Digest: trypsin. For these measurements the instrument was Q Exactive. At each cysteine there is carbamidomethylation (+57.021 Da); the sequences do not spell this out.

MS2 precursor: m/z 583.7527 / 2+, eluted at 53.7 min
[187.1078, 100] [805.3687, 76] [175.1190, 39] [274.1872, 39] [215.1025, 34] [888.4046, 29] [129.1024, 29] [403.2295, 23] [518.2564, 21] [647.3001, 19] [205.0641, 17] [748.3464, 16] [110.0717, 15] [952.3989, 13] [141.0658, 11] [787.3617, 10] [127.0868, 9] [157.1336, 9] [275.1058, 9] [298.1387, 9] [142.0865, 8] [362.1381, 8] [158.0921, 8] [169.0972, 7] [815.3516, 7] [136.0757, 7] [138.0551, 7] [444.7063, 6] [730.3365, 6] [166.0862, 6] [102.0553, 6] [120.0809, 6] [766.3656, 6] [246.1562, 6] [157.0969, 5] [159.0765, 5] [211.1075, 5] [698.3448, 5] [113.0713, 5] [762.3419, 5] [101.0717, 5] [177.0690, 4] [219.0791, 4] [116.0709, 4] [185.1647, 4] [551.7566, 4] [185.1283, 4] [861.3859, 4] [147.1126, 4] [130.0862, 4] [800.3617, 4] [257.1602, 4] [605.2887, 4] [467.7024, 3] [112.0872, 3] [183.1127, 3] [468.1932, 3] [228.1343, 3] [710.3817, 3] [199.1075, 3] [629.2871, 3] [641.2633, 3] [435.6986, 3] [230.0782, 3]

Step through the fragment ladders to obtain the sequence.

Taking the precursor at m/z 583.7527 with its charge of 2+, we get a neutral mass of 1165.491 Da.

Take water plus a proton (19.018) as the start and read the y series from the C-terminus:
y1 175.1190: +156.1012 = R
y2 274.1872: +99.0682 = V
y3 403.2295: +129.0423 = E
y4 518.2564: +115.0269 = D
y5 647.3001: +129.0437 = E
y6 748.3464: +101.0463 = T
y7 805.3687: +57.0223 = G
y8 952.3989: +147.0302 = M(+15.99)
Subtracting the last y ion from MH+: 214.10 = a gap that may be D + V (this step gives no order)

b ladder as read from the N-terminus, with a proton (1.007) as the base:
b2 215.1025: +214.0952 = a gap that may be D + V (this step gives no order)
b3 362.1381: +147.0356 = M(+15.99)

The steps fix [214.0952]M(+15.99)GTEDEVR, where a mass stands for residues that they leave open.

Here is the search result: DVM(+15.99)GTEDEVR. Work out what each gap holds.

- DV: calculated 214.095, observed 214.0952
The peptide's calculated mass is 1165.492 Da.

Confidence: 0.99
Annotation:
102.0553: E immonium
112.0872: R-NH3 immonium
141.0658: internal-GT-H2O
158.0921: y1-NH3
159.0765: internal-GT
175.1190: y1
177.0690: internal-M(+15.99)G-CO
187.1078: a2
205.0641: internal-M(+15.99)G
215.1025: b2
257.1602: y2-NH3
274.1872: y2
298.1387: b3-CH4SO
362.1381: b3
403.2295: y3
467.7024: y8-H2O++
468.1932: y8-NH3++
518.2564: y4
551.7566: prec-CH4SO++
629.2871: y5-H2O
647.3001: y5
730.3365: y6-H2O
748.3464: y6
787.3617: y7-H2O
805.3687: y7
888.4046: y8-CH4SO
952.3989: y8